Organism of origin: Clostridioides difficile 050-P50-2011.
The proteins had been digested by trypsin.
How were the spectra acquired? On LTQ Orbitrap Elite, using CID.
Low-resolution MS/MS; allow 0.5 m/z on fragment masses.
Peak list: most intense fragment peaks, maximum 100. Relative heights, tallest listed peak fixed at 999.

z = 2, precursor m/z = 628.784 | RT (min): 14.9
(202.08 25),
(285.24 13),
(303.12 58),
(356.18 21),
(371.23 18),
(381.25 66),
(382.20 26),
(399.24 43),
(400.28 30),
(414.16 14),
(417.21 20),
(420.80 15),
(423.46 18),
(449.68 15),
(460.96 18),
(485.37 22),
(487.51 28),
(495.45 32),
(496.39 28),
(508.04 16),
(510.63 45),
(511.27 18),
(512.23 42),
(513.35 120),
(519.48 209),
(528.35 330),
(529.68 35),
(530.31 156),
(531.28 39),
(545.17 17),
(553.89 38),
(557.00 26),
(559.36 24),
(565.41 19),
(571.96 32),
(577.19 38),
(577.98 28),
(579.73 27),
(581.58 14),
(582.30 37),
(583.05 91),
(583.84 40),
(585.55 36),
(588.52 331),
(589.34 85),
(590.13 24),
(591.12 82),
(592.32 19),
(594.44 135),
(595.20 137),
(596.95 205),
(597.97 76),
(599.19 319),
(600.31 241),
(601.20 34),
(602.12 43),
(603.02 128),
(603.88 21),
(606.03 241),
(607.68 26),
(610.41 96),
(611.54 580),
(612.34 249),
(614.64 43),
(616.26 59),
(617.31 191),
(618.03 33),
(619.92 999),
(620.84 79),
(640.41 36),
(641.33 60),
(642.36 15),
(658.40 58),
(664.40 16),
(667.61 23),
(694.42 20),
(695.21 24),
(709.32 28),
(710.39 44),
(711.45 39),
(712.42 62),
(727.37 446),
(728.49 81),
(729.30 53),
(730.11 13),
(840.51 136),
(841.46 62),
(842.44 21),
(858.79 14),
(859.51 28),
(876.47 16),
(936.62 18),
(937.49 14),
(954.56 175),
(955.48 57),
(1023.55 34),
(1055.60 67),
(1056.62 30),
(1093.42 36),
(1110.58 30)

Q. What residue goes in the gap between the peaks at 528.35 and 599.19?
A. Delta = 70.84; match: alanine (A) (residue mass 71.04).

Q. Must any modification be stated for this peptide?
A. Yes, namely oxidation on M8 and oxidation on M9.

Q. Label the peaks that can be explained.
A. 381.25 is y3, 528.35 is y4, 599.19 is y5, 727.37 is y6, 840.51 is y7, 954.56 is y8, 1055.60 is y9, 202.08 is b2, 303.12 is b3, 530.31 is b5, 658.40 is b6, 876.47 is b8, 1023.55 is b9, 1110.58 is b10, 582.30 is y5-NH3, 709.32 is y6-H2O, 710.39 is y6-NH3, 519.48 is y9-H2O 2+, 399.24 is b4-H2O, 512.23 is b5-H2O, 513.35 is b5-NH3, 640.41 is b6-H2O, 641.33 is b6-NH3, 712.42 is b7-NH3, 859.51 is b8-NH3, 1093.42 is b10-NH3, 619.92 is p-H2O 2+, 531.28 is b5 iso1, 642.36 is b6-NH3 iso1, 728.49 is y6 iso1, 841.46 is y7 iso1, 955.48 is y8 iso1, 1056.62 is y9 iso1

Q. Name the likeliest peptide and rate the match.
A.
  SNTNLQAM[Oxidation]M[Oxidation]SK (99%)